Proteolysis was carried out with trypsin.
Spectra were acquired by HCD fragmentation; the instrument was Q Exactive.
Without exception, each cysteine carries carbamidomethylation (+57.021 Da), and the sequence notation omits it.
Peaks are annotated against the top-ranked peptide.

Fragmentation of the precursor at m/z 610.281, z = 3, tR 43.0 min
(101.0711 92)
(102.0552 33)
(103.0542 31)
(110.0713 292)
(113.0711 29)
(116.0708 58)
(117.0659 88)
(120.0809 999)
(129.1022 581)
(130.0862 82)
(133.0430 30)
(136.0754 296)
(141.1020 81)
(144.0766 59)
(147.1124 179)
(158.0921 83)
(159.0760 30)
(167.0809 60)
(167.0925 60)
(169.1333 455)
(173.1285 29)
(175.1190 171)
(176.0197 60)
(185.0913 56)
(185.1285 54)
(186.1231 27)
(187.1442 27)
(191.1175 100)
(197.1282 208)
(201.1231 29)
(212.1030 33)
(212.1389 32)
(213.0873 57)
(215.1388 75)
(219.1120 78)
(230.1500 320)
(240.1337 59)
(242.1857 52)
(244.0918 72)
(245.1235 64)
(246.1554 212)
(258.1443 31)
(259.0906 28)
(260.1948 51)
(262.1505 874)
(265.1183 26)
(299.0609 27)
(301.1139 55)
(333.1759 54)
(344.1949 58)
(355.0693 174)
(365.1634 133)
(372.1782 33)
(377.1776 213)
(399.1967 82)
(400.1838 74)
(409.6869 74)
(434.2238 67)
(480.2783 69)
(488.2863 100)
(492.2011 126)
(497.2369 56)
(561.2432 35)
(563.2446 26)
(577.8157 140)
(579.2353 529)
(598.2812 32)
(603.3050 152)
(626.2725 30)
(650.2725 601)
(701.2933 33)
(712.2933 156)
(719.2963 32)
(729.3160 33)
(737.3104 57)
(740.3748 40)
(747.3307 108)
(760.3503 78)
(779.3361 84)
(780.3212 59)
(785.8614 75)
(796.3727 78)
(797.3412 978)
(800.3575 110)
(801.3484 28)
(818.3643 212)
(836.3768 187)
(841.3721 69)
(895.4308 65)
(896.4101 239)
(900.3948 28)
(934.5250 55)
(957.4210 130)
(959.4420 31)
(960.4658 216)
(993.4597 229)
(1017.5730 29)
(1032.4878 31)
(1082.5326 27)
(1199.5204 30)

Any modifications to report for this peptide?
Modifications to report: none.

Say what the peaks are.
{"175.1190": "y1 +R", "262.1505": "y2 +S", "377.1776": "y3 +D", "492.2011": "y4 +D", "579.2353": "y5 +S", "650.2725": "y6 +A", "797.3412": "y7 +F", "896.4101": "y8 +V", "993.4597": "y9 +P", "497.2369": "y9 2+", "400.1838": "b4", "563.2446": "b5 +Y", "836.3768": "b8 +TTA", "158.0921": "y1-NH3", "245.1235": "y2-NH3", "779.3361": "y7-H2O", "780.3212": "y7-NH3", "747.3307": "b7-H2O", "818.3643": "b8-H2O", "129.1022": "a2", "159.0760": "internal-AS", "169.1333": "internal-PV-CO", "191.1175": "internal-FA-CO", "197.1282": "internal-PV", "219.1120": "internal-FA", "244.0918": "internal-DQ", "265.1183": "internal-YT", "301.1139": "internal-GDQ", "344.1949": "internal-PVF", "101.0711": "immonium Q", "120.0809": "immonium F", "136.0754": "immonium Y"}

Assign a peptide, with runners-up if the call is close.
VGDQYTTAPVFASDDSR, probability 99%

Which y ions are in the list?
y1, y2, y3, y4, y5, y6, y7, y8 and y9.

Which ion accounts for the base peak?
At m/z 120.0809 the ion is immonium F, which denotes the immonium ion of phenylalanine.

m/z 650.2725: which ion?
Assignment for m/z 650.2725: y6, i.e. the last 6 residues (ASDDSR), charge 1+.